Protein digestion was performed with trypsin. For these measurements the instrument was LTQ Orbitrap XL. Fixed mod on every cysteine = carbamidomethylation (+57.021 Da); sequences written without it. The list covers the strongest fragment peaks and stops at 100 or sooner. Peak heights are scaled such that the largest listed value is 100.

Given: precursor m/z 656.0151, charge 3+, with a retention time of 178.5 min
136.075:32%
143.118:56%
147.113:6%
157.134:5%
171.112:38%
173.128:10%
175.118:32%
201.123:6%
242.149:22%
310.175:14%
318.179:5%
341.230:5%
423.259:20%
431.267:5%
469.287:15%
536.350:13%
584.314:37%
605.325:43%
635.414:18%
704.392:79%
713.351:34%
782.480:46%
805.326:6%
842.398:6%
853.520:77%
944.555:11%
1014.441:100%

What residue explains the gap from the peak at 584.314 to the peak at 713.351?
Gap: 129.037 | Match: glutamate (E) | Residue mass: 129.043

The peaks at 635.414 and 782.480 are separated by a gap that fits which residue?
They sit 147.066 apart, and that matches phenylalanine (F) (residue mass 147.068).

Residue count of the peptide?
It contains 17 residues.

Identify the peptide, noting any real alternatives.
1. RIAQDEEDGVAFVILYK (0.99)

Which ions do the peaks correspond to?
136.075 imm Y, 143.118 internal-VA-CO, 147.113 y1, 171.112 internal-VA, 310.175 y2, 318.179 internal-VAF, 341.230 b3, 423.259 y3, 431.267 internal-AFVI, 469.287 b4, 536.350 y4, 584.314 b5, 635.414 y5, 713.351 b6, 782.480 y6, 842.398 b7, 853.520 y7, 1014.441 b9